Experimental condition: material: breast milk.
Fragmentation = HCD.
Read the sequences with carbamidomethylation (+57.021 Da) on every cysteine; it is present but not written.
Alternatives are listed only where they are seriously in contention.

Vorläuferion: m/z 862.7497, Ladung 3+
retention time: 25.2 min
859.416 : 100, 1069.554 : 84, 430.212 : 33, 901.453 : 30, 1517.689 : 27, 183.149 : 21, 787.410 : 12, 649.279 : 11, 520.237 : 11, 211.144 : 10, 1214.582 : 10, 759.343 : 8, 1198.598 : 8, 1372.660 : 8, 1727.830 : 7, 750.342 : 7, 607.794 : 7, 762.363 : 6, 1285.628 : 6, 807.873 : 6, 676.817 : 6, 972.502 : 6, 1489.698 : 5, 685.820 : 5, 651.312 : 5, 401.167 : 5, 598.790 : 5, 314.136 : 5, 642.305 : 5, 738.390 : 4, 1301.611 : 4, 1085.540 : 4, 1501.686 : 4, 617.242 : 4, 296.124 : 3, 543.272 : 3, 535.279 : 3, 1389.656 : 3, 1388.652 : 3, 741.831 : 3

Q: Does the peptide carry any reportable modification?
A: Modifications to report: none.

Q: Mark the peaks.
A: y4 at 520.237; y5 at 649.279; y6 at 762.363; y7 at 859.416; y7^2 at 430.212; y8 at 972.502; y9 at 1069.554; y9^2 at 535.279; y10 at 1198.598; y11 at 1285.628; y12 at 1372.660; b6 at 787.410; b7 at 901.453; b9 at 1085.540; b9^2 at 543.272; b10 at 1214.582; b10^2 at 607.794; b11 at 1301.611; b11^2 at 651.312; b12 at 1388.652; b13 at 1517.689; b13^2 at 759.343; b14^2 at 807.873; b15 at 1727.830; b10-H2O^2 at 598.790; b11-H2O^2 at 642.305; b12-H2O^2 at 685.820; b13-H2O^2 at 750.342; a13 at 1489.698; internal-PI-CO at 183.149; internal-PI at 211.144; internal-PSE-H2O at 296.124; internal-PSE at 314.136; internal-PSES at 401.167; internal-PSESSE at 617.242; internal-PERLQN at 738.390; b12+i at 1389.656

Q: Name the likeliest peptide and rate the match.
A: YPERLQNPSESSEPIPLESREE (99%)